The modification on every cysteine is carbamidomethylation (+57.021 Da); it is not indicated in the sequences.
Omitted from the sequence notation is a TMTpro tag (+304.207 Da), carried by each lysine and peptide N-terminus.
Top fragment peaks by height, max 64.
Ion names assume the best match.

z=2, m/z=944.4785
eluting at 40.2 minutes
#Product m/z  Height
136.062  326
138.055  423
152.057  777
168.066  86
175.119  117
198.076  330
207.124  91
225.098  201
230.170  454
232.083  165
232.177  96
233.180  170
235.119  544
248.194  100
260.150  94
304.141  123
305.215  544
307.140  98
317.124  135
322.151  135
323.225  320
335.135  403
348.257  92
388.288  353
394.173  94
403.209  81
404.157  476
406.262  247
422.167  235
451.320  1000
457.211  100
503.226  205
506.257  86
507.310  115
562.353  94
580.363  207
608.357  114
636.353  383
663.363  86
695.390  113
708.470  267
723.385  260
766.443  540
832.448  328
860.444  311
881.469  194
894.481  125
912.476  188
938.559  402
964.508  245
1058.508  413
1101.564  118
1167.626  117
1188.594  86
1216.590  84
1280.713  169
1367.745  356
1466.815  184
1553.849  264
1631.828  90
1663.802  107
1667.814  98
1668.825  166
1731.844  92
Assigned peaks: 451.320 = y1; 580.363 = y2; 766.443 = y3; 881.469 = y4; 406.262 = b1; 507.310 = b2; 636.353 = b3; 723.385 = b4; 860.444 = b5; 562.353 = y2-H2O; 964.508 = y5-CH4SO; 1101.564 = y6-CH4SO; 1188.594 = y7-CH4SO; 1058.508 = b7-CH4SO; 608.357 = a3; 695.390 = a4; 832.448 = a5; 912.476 = parent-CH4SO++; 305.215 = intact tag
Top hit: TTESHM(ox)DWEK
Confidence: very high
Mods: oxidation on M6 | Molecular formula: C69[13C]14H128N16[15N]4O27S | Intensity explained: 37% | Cleavages seen: 9 of 9 | Source protein: Nucleolar transcription factor 1 (Ubtf, P25976) | Location: 48-57 | Taxon: Mus musculus | Precursor neutral mass: 1886.942 Da | Stretches of unproven order: none

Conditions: Organism of origin: Mus musculus. Experimental condition: run type: fraction series; material: leukemia cells from xenograft; health: CRLF2-rearranged Ph-like B-cell acute lymphoblastic leukemia; treatment: ruxolitinib in vivo; extract: TiO2 phosphopeptide enrichment; mixed channels: ruxolitinib 0, 3, 7, 28, 56 days in two xenograft models; fraction: 18. The proteins were cleaved with trypsin. Acquisition: HCD on Q Exactive HF.